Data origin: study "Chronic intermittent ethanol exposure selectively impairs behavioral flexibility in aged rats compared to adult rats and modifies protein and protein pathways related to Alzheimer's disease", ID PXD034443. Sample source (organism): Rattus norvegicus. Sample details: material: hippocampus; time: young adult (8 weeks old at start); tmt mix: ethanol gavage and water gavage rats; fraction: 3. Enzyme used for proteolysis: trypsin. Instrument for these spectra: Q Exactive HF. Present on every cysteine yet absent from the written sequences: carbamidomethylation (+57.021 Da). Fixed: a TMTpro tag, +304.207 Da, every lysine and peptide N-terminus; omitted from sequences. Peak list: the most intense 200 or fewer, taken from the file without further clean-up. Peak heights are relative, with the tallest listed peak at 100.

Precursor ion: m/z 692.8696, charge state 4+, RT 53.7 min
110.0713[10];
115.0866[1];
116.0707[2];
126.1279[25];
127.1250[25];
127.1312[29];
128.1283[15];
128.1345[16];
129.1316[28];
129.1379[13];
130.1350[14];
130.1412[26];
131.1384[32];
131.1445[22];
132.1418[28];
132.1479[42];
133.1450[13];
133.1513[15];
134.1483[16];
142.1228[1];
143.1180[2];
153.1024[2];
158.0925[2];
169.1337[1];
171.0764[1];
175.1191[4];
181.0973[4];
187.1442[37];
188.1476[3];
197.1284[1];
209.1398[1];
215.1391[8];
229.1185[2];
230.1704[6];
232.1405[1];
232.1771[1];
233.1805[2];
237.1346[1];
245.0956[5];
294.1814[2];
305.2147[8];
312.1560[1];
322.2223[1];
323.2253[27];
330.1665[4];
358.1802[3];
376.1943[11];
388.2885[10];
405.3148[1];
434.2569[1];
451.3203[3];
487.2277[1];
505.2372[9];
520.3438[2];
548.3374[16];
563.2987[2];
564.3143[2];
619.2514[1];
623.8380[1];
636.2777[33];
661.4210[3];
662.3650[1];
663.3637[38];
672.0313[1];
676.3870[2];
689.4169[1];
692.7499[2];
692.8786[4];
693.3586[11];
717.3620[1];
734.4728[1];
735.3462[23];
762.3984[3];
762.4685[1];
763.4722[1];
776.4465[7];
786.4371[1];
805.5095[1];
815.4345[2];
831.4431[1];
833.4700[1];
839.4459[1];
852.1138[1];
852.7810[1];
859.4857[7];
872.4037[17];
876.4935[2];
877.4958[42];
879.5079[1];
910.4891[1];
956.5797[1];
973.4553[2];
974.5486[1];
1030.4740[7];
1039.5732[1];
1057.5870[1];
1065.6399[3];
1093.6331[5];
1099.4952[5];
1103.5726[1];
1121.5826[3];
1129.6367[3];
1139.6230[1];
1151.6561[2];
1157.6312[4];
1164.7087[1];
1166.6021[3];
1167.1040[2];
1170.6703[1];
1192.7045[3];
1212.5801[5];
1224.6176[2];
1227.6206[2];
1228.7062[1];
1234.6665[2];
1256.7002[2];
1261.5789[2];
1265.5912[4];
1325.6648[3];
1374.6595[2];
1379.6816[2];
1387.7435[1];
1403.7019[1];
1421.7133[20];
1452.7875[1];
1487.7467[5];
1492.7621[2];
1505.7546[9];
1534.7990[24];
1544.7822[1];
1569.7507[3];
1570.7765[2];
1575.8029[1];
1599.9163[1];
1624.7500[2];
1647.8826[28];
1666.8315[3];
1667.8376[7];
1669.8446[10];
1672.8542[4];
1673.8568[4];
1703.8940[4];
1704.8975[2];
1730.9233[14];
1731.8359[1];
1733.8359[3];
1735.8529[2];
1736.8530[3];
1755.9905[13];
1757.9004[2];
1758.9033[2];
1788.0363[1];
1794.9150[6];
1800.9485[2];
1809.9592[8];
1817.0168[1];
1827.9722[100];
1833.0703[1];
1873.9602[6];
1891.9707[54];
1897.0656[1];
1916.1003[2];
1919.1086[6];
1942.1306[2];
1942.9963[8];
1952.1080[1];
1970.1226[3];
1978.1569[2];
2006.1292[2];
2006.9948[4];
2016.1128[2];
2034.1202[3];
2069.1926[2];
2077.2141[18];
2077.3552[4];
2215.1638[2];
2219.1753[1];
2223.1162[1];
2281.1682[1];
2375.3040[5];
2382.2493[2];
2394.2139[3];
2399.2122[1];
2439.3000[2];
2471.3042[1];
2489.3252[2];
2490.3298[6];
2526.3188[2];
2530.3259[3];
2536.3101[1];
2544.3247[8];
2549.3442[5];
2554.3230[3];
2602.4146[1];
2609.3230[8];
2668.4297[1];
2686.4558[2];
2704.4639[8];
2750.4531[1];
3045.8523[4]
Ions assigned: 175.1191 y1+, 232.1405 y2+, 376.1943 y4+, 505.2372 y5+, 636.2777 y6+, 735.3462 y7+, 872.4037 y8+, 973.4553 y9+, 487.2277 y9++, 1030.4740 y10+, 1897.0656 b12+, 2034.1202 b13+, 158.0925 y1-NH3+, 358.1802 y4-H2O+, 619.2514 y6-NH3+, 1099.4952 y11-H2O+, 1212.5801 y12-H2O+, 1325.6648 y13-H2O+, 1569.7507 y15-H2O+, 1833.0703 b12-CH4SO+, 1970.1226 b13-CH4SO+, 2016.1128 b13-H2O+, 2069.1926 b14-CH4SO+, 2006.1292 a13+, 110.0713 imm H, 305.2147 tag ion, 126.1279 tag reporter, 127.1250 tag reporter, 127.1312 tag reporter, 128.1283 tag reporter, 128.1345 tag reporter, 129.1316 tag reporter, 129.1379 tag reporter, 130.1350 tag reporter, 130.1412 tag reporter, 131.1384 tag reporter, 131.1445 tag reporter, 132.1418 tag reporter, 132.1479 tag reporter, 133.1450 tag reporter, 133.1513 tag reporter, 134.1483 tag reporter
Suggested sequence: TLDKDPM[Oxidation]LLSGTHVMEGSGR
How sure: strong
PTMs: oxidation on M7 | Molecular formula: C105[13C]14H200N28[15N]4O38S2 | Monoisotopic mass: 2767.4494 Da | Error: -0.0 ppm | Share of listed intensity explained: 39% | Bonds covered: 9 of 19 | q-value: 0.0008 | Residues whose order the peaks leave open: T1-S10, G17-S18